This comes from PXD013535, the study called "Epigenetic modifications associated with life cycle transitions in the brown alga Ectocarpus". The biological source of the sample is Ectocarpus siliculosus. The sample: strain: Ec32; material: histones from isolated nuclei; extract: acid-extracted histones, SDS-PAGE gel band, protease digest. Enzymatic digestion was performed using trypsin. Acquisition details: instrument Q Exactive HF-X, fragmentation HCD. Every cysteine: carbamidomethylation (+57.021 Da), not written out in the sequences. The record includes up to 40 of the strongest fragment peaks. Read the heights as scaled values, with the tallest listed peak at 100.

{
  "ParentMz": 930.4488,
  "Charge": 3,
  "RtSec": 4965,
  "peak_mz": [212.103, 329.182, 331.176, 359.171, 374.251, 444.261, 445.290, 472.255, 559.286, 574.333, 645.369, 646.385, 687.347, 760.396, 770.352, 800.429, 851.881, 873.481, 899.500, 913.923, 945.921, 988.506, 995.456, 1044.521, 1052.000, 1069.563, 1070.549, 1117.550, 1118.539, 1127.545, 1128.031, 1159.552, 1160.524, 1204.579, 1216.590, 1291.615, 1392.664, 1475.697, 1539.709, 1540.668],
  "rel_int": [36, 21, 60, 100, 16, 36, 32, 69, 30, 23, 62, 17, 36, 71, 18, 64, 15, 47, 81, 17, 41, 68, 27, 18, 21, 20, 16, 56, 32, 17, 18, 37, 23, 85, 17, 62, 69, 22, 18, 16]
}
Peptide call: PGGFISQLVSTYM[+15.9949]TSSEDLDAEAAKR (99%)
Theoretical neutral mass: 2788.3225 Da | Error: +0.7 ppm | Cleavages seen: 20 of 25 | Protein's organism: Ectocarpus siliculosus | Measured neutral mass: 2788.325 Da
Matched peaks: 212.10 b3; 329.18 internal ISQ; 331.18 a4; 359.17 b4; 374.25 y3; 444.26 a5; 445.29 y4; 472.26 b5; 559.29 b6; 574.33 y5; 645.37 y6; 687.35 b7; 760.40 y7; 770.35 y14 2+; 800.43 b8; 851.88 y15 2+; 873.48 y8; 899.50 b9; 913.92 y17-CH4SO 2+; 945.92 y17 2+; 988.51 y9; 995.46 y18 2+; 1052.00 y19 2+; 1069.56 b11-H2O; 1070.55 b11-NH3; 1117.55 y10; 1127.55 y21-CH4SO 2+; 1159.55 y21 2+; 1204.58 y11; 1291.62 y12; 1392.66 y13; 1475.70 y14-CH4SO; 1539.71 y14